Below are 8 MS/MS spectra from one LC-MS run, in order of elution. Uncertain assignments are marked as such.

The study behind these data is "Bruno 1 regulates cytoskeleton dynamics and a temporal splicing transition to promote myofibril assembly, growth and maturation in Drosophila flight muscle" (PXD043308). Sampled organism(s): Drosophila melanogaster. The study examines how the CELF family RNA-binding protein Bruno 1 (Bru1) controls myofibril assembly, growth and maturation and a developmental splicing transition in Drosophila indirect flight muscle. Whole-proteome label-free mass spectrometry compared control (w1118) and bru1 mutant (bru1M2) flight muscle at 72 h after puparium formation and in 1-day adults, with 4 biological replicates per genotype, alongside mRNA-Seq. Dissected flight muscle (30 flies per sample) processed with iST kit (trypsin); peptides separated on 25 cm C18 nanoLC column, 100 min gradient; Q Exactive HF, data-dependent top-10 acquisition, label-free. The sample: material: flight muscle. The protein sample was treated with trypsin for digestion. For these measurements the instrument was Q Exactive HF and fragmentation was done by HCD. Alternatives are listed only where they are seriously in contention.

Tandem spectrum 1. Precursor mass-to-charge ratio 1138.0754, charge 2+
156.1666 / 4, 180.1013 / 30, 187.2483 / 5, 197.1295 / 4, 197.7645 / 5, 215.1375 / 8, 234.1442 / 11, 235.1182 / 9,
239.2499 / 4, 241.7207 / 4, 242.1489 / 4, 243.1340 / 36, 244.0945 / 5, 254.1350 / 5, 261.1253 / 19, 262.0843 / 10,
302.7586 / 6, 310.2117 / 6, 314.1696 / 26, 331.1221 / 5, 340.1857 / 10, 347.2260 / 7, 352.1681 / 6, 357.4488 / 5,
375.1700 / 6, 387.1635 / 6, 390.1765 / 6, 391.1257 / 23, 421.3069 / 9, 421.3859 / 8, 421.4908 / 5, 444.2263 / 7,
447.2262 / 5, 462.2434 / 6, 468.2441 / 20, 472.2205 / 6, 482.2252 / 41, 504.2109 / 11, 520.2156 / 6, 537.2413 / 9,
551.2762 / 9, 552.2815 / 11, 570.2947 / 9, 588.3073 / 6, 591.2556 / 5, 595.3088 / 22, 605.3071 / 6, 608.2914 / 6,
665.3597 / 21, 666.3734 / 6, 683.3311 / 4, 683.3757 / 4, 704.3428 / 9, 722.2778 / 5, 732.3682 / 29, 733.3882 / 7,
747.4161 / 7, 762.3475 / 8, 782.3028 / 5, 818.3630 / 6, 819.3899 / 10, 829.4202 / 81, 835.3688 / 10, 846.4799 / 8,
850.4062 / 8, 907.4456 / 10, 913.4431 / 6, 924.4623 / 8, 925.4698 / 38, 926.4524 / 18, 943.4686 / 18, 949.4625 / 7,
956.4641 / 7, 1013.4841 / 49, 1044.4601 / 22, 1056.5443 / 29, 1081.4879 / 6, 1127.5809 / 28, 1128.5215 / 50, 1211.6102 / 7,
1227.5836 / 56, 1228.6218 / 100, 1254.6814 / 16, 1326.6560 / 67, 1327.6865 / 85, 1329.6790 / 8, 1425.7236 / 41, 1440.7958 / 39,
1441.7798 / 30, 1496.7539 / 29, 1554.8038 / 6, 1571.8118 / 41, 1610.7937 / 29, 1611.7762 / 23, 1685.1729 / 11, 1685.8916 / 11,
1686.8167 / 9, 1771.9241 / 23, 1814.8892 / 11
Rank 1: IM(ox)NESLMLVTALNPHIGYDK, probability 99%
Elemental formula: C100H163N25O31S2
Cleavages seen: 15 of 19
Assigned peaks:
- y4, 482.23
- y5, 595.31
- y6, 732.37
- y7, 829.42
- y8, 943.47
- y9, 1056.54
- y10, 1127.58
- y11, 1228.62
- y12, 1327.69
- y13, 1440.80
- y14, 1571.81
- y16, 1771.92
- b2, 261.13
- b3, 375.17
- b4, 504.21
- b5, 591.26
- b7, 835.37
- y8-H2O, 925.47
- y8-NH3, 926.45
- y11-NH3, 1211.61
- y14-NH3, 1554.80
- b2-CH4SO, 197.13
- int. NES, 331.12
- int. M(ox)NE, 391.13
- int. LNPH, 462.24

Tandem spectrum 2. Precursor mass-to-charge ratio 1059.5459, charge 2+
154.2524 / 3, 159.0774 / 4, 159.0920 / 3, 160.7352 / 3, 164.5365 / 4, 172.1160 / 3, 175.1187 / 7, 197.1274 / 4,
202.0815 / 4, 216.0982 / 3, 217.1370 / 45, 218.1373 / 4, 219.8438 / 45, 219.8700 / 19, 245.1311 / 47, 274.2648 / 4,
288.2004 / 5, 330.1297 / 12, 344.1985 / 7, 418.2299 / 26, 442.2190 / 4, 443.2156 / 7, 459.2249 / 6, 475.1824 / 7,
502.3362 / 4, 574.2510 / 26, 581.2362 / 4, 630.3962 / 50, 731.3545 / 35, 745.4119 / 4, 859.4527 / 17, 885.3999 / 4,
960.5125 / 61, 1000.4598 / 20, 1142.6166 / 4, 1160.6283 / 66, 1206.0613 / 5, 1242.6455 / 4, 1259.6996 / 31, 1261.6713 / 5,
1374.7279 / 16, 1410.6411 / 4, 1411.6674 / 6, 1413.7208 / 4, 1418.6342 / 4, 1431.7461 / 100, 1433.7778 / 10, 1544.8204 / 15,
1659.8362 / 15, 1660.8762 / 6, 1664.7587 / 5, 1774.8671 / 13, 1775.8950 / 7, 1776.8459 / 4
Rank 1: MLVDDIGDVTVTNDGATILR, probability 99%
Elemental formula: C89H152N24O33S
Cleavages seen: 15 of 19
Protein match: T-complex protein 1 subunit alpha (CCT1, P12613)
Residues: 47-66
Assigned peaks:
- y1, 175.12
- y2, 288.20
- y4, 502.34
- y6, 630.40
- y7, 745.41
- y8, 859.45
- y9, 960.51
- y11, 1160.63
- y12, 1259.70
- y13, 1374.73
- y14, 1431.75
- y15, 1544.82
- y16, 1659.84
- y17, 1774.87
- b2, 245.13
- b3, 344.20
- b4, 459.22
- b5, 574.25
- y11-H2O, 1142.62
- y12-NH3, 1242.65
- y14-H2O, 1413.72
- a2, 217.14
- int. TN, 216.10
- int. VDD, 330.13

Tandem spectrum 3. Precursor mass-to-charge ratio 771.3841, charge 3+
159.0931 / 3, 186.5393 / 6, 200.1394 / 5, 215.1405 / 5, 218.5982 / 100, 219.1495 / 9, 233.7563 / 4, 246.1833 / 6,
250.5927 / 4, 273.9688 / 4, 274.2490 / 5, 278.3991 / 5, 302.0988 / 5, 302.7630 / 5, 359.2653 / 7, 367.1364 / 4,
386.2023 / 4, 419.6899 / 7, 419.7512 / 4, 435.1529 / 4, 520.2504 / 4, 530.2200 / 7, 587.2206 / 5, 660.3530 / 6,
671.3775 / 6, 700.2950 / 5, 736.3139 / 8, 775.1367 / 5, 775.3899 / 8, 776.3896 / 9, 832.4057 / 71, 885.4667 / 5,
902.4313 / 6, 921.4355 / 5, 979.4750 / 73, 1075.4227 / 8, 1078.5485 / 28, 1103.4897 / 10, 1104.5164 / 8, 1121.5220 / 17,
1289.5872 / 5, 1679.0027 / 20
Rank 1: STLTDM(ox)AIASGGIVFGDDADLVK, probability 90%
Elemental formula: C99H162N24O37S
Cleavages seen: 9 of 22
Protein match: Heat shock protein 60A (Hsp60A, O02649)
Residues: 307-329
Assigned peaks:
- y2, 246.18
- y3, 359.27
- y6, 660.35
- y7, 775.39
- y8, 832.41
- y9, 979.48
- y10, 1078.55
- b7, 736.31
- b12, 1121.52
- b9-H2O, 902.43
- b12-H2O, 1103.49
- int. TL, 215.14
- int. DDA, 302.10
- int. TDM(ox)A, 435.15

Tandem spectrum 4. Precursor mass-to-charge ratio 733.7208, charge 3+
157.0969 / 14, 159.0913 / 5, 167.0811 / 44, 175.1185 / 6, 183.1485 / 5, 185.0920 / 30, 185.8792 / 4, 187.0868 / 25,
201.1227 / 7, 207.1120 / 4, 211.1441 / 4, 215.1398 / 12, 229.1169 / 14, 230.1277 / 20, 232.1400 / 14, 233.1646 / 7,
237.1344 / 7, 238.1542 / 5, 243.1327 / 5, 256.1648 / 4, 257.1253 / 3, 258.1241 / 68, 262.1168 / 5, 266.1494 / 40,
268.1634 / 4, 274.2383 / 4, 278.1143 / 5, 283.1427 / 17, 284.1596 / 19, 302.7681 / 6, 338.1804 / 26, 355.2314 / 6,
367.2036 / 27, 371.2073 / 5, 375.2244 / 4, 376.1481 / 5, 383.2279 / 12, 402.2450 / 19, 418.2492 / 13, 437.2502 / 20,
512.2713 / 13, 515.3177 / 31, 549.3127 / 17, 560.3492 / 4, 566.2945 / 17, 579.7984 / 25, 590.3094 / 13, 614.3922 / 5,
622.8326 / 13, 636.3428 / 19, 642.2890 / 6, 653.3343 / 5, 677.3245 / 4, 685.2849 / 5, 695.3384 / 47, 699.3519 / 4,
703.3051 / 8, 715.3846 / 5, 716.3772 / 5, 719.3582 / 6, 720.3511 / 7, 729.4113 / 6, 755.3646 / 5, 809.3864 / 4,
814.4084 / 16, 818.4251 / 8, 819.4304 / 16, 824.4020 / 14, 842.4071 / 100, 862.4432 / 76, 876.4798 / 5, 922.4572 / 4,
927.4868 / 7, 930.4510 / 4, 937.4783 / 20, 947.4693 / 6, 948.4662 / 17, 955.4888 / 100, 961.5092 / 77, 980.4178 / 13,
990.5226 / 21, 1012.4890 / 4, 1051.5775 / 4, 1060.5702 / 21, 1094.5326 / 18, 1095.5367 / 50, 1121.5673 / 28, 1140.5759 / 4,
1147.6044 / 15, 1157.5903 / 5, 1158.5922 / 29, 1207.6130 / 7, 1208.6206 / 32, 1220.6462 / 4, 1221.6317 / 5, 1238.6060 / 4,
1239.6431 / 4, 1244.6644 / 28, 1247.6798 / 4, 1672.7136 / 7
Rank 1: TVHVEEFIPSVVEPSFGIGR, probability 99%
Elemental formula: C101H155N25O30
Cleavages seen: 17 of 19
Protein match: Glycine--tRNA ligase (GlyRS, Q9VUK8)
Residues: 597-616
Assigned peaks:
- y1, 175.12
- y2, 232.14
- y4, 402.25
- y5, 549.31
- y6, 636.34
- y7 2+, 367.20
- y8, 862.44
- y9, 961.51
- y10, 1060.57
- y11, 1147.60
- y12, 1244.66
- y12 2+, 622.83
- b2, 201.12
- b3, 338.18
- b4, 437.25
- b5, 566.29
- b6, 695.34
- b7, 842.41
- b8, 955.49
- y7-H2O, 715.38
- y7-NH3, 716.38
- b6-H2O, 677.32
- b7-H2O, 824.40
- b8-H2O, 937.48
- b10-H2O, 1121.57
- b11-H2O, 1220.65
- a7, 814.41
- a8, 927.49
- int. PS-CO, 157.10
- int. PS-H2O, 167.08
- int. IP-CO, 183.15
- int. PS, 185.09
- int. IP, 211.14
- int. VE, 229.12
- int. VH, 237.13
- int. PSV-H2O, 266.15
- int. PSV, 284.16
- int. PSVV, 383.23
- int. PSVVE, 512.27

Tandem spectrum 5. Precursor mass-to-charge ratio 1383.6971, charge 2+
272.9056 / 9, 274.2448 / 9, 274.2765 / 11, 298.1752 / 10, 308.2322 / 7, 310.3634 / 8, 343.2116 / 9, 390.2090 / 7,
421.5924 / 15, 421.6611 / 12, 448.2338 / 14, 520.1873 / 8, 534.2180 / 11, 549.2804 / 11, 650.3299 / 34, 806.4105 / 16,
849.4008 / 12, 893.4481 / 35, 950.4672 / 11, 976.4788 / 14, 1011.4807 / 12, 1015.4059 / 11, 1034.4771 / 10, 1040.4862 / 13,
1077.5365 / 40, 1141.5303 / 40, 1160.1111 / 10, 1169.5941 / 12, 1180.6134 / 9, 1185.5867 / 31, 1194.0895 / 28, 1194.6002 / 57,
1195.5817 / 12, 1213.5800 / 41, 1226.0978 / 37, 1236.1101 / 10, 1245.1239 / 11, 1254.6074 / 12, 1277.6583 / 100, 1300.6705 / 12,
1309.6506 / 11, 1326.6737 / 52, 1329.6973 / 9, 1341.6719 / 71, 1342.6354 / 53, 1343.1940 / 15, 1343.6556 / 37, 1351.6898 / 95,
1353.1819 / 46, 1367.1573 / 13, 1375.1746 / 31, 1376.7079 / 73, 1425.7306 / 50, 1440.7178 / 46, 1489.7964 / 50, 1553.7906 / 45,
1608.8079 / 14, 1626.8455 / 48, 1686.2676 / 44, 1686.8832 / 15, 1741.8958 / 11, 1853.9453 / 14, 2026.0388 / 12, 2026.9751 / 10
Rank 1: LTTPTYGDLNHLVSLTM(ox)SGVTTC(cam)LR, probability 99%
Elemental formula: C118H196N32O40S2
Cleavages seen: 13 of 24
Assigned peaks:
- y3, 448.23
- y4, 549.28
- y5, 650.33
- y7, 806.41
- y8, 893.45
- y9, 1040.49
- y10, 1141.53
- y11, 1254.61
- y13, 1440.72
- y14, 1553.79
- y22 2+, 1226.10
- b8, 849.40
- b11, 1213.58
- b12, 1326.67
- b13, 1425.73
- y10-CH4SO, 1077.54
- y13-CH4SO, 1376.71
- y14-CH4SO, 1489.80
- y19-CH4SO, 2026.04
- b3-H2O, 298.18
- b11-H2O, 1195.58
- b12-NH3, 1309.65
- b15-NH3, 1608.81
- a11, 1185.59
- precursor-CH4SO 2+, 1351.69
- precursor-NH3 2+, 1375.17
- int. PTYGD, 534.22

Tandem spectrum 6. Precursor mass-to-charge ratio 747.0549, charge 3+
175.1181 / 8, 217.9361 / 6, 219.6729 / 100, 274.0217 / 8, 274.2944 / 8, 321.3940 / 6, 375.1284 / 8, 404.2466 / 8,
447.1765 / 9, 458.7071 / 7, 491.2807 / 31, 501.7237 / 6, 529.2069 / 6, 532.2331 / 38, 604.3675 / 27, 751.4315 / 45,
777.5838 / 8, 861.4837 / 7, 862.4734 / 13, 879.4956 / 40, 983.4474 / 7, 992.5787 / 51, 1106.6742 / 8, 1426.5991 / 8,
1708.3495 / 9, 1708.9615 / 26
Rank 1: VAMQDATAQM(ox)ALLQFISSGLK, probability 55%; VAM(ox)QDATAQMALLQFISSGLK, probability 35%
The peaks do not settle the modification site.
Protein match: Aconitate hydratase, mitochondrial (mAcon1, Q9VIE8)
Residues: 103-123
Assigned peaks (top candidate):
- y4, 404.25
- y5, 491.28
- y6, 604.37
- y7, 751.43
- y8, 879.50
- y9, 992.58
- y8-H2O, 861.48
- y8-NH3, 862.47

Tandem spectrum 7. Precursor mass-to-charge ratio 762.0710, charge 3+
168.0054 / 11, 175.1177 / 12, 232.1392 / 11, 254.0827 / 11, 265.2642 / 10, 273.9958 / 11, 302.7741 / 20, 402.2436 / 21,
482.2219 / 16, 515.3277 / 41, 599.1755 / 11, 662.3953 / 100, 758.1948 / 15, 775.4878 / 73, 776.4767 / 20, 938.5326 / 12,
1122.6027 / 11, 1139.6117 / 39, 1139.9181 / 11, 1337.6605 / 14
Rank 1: QIQELASDFLSNYIFLAVGR, probability 90%
Elemental formula: C105H162N26O31
Cleavages seen: 7 of 19
Assigned peaks:
- y1, 175.12
- y2, 232.14
- y4, 402.24
- y5, 515.33
- y6, 662.40
- y8, 938.53
- y10, 1139.61
- b4-NH3, 482.22

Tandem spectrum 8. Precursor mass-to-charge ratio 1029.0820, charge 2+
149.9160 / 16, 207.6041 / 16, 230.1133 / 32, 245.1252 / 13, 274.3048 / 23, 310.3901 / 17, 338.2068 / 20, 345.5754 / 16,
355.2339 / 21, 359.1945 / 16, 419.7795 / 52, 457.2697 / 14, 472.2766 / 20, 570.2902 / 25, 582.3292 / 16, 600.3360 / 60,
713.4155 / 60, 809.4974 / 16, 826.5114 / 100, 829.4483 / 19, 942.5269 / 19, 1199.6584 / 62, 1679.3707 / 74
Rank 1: TGSLLQLITTNGITQLIAAE, probability 90%
Elemental formula: C90H157N23O31
Cleavages seen: 6 of 19
Protein match: Dihydropteridine reductase (Dhpr, Q9VSU6)
Residues: 216-235
Assigned peaks:
- b4, 359.19
- b5, 472.28
- b6, 600.34
- b7, 713.42
- b8, 826.51
- b12, 1199.66
- b6-H2O, 582.33
- int. TQ, 230.11
- int. LLQ, 355.23